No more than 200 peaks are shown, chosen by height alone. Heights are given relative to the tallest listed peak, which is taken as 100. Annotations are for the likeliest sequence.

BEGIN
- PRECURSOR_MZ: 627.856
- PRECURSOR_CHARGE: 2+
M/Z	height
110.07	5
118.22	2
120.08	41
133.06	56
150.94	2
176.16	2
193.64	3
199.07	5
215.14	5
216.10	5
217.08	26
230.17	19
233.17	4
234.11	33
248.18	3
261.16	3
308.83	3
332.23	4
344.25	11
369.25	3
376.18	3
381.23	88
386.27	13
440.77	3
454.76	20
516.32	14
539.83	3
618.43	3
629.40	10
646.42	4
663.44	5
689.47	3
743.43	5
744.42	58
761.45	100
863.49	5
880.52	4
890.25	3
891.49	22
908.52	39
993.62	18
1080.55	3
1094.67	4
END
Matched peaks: b4 = 761.45; b4++ = 381.23; b4-NH3 = 744.42; y1 = 133.06; imm F = 120.08; b5 = 908.52; y2 = 234.11; y2-NH3 = 217.08; b5-NH3 = 891.49; b5++ = 454.76; intact tag = 230.17; b2-NH3 = 516.32; b1 = 386.27; y2-H2O = 216.10; int IT = 215.14; int FL-CO = 233.17; b3 = 646.42; a3 = 618.43; int FLD = 376.18; int FL = 261.16
Interpretation: (+229.16)-RFLDFITN
Confidence in the match: firm, 99%
Runners-up: none close
Elemental formula: C56[13C]4H92N13[15N]O15; Calculated monoisotopic mass: 1253.6971 Da; Matched intensity: 84%; Cleavages seen: 6 of 7; Protein match: Phosphatidylinositol 5-phosphate 4-kinase type-2 gamma (PIP4K2C, Q8TBX8); Location: 411-418; Organism: Homo sapiens

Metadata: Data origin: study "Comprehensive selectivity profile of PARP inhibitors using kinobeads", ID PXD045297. Species of origin: Homo sapiens. Proteolysis was carried out with trypsin.